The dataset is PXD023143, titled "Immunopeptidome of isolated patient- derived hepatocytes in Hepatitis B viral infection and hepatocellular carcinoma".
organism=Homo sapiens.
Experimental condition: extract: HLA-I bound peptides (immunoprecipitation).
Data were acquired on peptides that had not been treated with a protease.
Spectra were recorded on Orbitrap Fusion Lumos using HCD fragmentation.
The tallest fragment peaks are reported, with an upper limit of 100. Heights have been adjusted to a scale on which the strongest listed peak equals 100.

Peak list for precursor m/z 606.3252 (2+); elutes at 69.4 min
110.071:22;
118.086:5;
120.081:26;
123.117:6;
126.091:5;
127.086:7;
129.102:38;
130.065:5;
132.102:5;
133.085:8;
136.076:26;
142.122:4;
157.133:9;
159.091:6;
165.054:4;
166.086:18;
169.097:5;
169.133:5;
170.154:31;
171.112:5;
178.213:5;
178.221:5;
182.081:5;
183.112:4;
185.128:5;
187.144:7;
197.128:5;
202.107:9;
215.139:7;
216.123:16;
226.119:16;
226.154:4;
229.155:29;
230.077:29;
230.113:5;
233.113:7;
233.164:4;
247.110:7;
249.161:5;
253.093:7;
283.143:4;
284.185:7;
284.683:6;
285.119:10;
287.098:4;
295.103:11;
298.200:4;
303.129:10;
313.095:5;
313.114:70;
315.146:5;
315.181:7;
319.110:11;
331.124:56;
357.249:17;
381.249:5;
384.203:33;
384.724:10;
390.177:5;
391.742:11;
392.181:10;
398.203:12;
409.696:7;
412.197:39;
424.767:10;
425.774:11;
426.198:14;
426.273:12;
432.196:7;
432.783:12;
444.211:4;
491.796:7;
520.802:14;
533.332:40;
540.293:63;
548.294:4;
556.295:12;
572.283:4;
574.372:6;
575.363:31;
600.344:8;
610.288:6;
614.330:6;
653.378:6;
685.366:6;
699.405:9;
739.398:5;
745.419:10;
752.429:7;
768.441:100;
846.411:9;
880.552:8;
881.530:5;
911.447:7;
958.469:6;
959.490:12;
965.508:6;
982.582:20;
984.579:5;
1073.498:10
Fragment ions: y1 +L at 132.102, y2 +P at 229.155, y3 +K at 357.249, y5 +GW at 600.344, y7 +PA at 768.441, y7^2+ at 384.724, y8 +L at 881.530, y9 +T at 982.582, b2 +DN at 230.077, b3 +T at 331.124, b4 +L at 444.211, y10-17^2+ at 540.293, b3-18 at 313.114, b4-18 at 426.198, a3 at 303.129, internal-PAG at 226.119, internal-AGW at 315.146, internal-PAGW at 412.197, immonium W at 159.091
Best match: DNTLPAGWKPL
ID confidence: 99%
Modifications: none | Molecular formula: C56H86N14O16 | Theoretical neutral mass: 1210.6346 Da | Error: +1.0 ppm | Bond coverage: 7 of 10 | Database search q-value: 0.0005 | Protein: Carbamoyl-phosphate synthase [ammonia], mitochondrial (CPS1, P31327) | Protein's organism: Homo sapiens | Precursor neutral mass: 1210.636 Da | Order not fixed by the main ion series: D1-N2, P5-A6, G7-W8